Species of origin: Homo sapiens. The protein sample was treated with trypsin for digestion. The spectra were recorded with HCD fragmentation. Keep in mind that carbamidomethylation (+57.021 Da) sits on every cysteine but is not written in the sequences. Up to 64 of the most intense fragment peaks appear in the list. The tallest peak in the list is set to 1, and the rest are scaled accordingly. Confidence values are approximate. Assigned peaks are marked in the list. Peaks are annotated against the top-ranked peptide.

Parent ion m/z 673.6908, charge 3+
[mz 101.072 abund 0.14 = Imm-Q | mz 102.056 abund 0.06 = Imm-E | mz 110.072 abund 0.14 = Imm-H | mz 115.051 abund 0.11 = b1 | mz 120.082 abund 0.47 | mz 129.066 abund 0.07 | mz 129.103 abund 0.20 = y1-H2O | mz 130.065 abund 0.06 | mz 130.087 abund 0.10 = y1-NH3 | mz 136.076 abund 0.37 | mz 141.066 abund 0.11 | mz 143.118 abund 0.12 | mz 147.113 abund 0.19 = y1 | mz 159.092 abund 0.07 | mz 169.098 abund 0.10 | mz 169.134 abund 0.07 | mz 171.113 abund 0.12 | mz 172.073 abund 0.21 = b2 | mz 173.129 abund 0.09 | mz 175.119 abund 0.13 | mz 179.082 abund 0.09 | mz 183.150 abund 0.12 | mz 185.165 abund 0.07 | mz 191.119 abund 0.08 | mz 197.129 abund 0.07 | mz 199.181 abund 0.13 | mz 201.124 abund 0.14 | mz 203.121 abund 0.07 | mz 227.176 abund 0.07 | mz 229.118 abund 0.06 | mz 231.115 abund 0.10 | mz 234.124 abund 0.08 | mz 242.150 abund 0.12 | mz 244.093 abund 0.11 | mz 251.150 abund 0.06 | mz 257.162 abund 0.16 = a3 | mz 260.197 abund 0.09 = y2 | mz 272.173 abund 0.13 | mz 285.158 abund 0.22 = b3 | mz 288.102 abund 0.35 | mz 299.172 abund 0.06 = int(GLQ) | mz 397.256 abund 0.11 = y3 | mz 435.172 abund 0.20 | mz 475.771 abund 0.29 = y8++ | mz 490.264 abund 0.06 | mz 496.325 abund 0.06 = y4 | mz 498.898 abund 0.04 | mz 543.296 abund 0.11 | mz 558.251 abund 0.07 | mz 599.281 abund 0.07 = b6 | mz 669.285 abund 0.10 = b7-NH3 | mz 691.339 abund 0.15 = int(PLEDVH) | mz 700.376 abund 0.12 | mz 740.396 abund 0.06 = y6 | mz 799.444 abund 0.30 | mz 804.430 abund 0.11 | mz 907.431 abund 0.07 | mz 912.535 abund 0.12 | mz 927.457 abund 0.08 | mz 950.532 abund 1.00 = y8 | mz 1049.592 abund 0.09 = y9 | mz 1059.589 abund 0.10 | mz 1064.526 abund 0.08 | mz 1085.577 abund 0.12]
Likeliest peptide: (+43.01)-AGLQDASGNLVPLEDVHIK (very strong)
Formula: C87H143N25O30 | Bond coverage: 11 of 18 | Source protein: Protein mono-ADP-ribosyltransferase PARP4 (PARP4, Q9UKK3) | Protein positions: 611-629 | Organism: Homo sapiens | Precursor neutral mass: 2018.051 Da